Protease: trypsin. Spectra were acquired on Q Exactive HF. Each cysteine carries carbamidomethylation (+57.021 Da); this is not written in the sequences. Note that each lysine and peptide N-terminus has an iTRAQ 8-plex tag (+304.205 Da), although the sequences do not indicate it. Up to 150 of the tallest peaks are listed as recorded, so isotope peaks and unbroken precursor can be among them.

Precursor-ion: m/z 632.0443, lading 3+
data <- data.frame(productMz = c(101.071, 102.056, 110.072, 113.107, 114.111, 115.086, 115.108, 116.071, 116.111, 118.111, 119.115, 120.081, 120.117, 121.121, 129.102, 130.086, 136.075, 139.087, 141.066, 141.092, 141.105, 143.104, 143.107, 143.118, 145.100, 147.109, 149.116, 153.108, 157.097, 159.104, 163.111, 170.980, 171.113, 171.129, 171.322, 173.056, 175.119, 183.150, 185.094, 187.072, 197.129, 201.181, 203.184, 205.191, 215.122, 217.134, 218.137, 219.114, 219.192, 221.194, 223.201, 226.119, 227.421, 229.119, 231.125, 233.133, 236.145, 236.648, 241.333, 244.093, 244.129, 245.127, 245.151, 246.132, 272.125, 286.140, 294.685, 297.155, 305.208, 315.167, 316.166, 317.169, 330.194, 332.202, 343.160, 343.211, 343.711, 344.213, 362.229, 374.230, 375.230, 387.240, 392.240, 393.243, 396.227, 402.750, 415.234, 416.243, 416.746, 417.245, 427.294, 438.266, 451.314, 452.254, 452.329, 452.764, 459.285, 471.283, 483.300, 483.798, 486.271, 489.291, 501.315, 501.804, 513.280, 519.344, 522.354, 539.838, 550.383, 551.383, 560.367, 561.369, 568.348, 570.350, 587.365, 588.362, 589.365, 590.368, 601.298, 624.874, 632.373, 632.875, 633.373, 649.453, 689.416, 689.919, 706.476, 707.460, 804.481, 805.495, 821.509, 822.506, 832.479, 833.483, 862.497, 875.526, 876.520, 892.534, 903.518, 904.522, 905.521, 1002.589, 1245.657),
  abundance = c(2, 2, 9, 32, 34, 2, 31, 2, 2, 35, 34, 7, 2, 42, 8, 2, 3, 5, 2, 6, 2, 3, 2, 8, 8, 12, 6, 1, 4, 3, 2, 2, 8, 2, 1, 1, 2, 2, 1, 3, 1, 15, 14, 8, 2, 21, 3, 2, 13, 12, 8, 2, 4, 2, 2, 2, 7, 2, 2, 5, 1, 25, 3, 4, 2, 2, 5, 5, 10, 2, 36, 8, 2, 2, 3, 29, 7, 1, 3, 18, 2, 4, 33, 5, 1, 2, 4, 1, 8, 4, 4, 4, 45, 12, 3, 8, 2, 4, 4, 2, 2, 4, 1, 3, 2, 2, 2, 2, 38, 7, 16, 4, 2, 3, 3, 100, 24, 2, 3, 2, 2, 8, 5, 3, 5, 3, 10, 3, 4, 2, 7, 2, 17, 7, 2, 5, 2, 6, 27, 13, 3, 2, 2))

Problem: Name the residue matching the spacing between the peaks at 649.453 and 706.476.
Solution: The gap equals 57.023 and corresponds to glycine (G), which has a residue mass of 57.021.

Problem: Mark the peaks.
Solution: y1 +K (451.314), y2 +V (550.383), y3 +V (649.453), y4 +G (706.476), y5 +N[+0.9840] (821.509), y6 +A (892.534), b1 +S (392.240), b2 +P (489.291), b3 +V (588.362), b5 +PF (832.479), b6 +A (903.518), b7 +V (1002.589), b10 +AN[+0.9840]G (1245.657), y5-17 (804.481), y6-17 (875.526), y6-17^2+ (438.266), b2-18 (471.283), b3-18 (570.350), a3 (560.367), int(GV-28) (129.102), int(AV-28) (143.118), int(GV) (157.097), int(AV) (171.113), int(N[+0.9840]G) (173.056), int(AN[+0.9840]) (187.072), int(PV) (197.129), int(PF-28) (217.134), int(AN[+0.9840]G) (244.093), int(PF) (245.127), int(VAN[+0.9840]) (286.140), int(PFA) (316.166), int(VAN[+0.9840]G) (343.160), int(VPFA) (415.234), int(PFAVA) (486.271), int(PFAVAN[+0.9840]) (601.298), tag ion (305.208), tag reporter (113.107), tag reporter (114.111), tag reporter (115.108), tag reporter (116.111), tag reporter (118.111), tag reporter (119.115), tag reporter (120.117), tag reporter (121.121), int(PF-28) M+1 (218.137), int(PF) M+1 (246.132), int(PFA) M+1 (317.169), b1 M+1 (393.243), y2 M+1 (551.383), a3 M+1 (561.369), b3 M+1 (589.365), b3 M+2 (590.368), y5 M+1 (822.506), b5 M+1 (833.483), b6 M+1 (904.522), b6 M+2 (905.521)

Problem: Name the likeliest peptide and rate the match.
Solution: SPVPFAVAN[+0.9840]GVVK, 0.98